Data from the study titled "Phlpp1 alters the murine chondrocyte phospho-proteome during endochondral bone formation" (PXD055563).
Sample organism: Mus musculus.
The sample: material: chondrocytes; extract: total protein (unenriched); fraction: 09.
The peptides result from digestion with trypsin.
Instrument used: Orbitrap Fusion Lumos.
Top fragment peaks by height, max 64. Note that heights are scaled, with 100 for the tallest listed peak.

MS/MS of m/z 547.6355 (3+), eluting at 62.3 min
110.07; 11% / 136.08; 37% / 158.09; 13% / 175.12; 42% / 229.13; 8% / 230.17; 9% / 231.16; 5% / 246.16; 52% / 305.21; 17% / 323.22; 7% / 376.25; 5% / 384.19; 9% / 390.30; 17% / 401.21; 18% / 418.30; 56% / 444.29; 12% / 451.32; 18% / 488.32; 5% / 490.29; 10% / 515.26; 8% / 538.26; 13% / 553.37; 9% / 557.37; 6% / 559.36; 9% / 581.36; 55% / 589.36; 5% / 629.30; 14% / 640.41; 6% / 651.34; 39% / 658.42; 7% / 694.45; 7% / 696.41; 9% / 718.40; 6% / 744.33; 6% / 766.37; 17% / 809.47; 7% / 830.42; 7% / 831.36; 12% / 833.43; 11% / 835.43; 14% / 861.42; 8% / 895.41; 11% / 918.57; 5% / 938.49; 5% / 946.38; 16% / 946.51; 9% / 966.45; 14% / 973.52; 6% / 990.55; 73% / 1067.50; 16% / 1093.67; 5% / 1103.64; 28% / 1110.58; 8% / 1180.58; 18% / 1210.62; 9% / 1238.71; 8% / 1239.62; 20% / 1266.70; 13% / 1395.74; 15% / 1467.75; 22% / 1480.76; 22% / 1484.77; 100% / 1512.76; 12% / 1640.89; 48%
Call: (+304.21)-RLTAEDLYEAR
Confidence: near certain, 99%
Other candidates: none in contention
Chemical formula: C65[13C]7H118N18[15N]2O23; Calculated monoisotopic mass: 1639.8854 Da; Precursor mass error: -0.5 ppm; Share of listed intensity explained: 45%; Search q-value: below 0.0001; Source protein: Plectin (Plec, Q9QXS1); Protein positions: 3790-3800; Protein's organism: Mus musculus; Residues whose order the peaks leave open: none
Fragment assignments:
- imm(Y), 136.08
- y1-NH3, 158.09
- y1, 175.12
- y2-NH3, 229.13
- b1++, 231.16
- y2, 246.16
- tag ion, 305.21
- y4, 538.26
- b2-NH3, 557.37
- y5, 651.34
- b3-NH3, 658.42
- y6, 766.37
- y7, 895.41
- y8, 966.45
- b6-NH3, 973.52
- b6, 990.55
- y9, 1067.50
- b7, 1103.64
- y10, 1180.58
- a8, 1238.71
- b8, 1266.70
- b9, 1395.74
- precursor, 1640.89